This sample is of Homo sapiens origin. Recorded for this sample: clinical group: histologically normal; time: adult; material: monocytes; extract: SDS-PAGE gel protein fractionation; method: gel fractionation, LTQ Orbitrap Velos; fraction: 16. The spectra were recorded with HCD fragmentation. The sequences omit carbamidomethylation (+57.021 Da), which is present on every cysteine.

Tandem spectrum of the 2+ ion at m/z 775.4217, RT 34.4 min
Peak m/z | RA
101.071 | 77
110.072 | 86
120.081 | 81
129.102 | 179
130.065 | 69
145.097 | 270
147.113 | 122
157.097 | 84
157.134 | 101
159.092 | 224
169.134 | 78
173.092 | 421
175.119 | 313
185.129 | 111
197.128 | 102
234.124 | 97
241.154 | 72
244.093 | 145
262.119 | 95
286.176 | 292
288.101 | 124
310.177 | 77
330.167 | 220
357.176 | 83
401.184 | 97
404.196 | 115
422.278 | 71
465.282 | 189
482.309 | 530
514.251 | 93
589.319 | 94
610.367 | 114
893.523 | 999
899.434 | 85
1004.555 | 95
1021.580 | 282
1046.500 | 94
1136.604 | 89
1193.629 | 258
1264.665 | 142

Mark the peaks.
immonium Q	101.071
a2	145.097
int(AL-CO)	157.134
b2	173.092
y1	175.119
int(AL)	185.129
int(DQ)	244.093
b3	286.176
int(LAGD)	357.176
y4-NH3	465.282
y4	482.309
y5	610.367
y8	893.523
y9-NH3	1004.555
y9	1021.580
y10	1136.604
y11	1193.629
y12	1264.665

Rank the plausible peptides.
#1 TALAGDQPSVQPPLR	99%

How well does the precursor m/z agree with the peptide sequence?
The mass error is +1.8 ppm, as the calculated m/z is 775.4203.

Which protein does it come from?
Filamin-A (FLNA, P21333), residues 1739 to 1753.

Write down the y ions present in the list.
y1, y4, y5, y8, y9, y10, y11 and y12.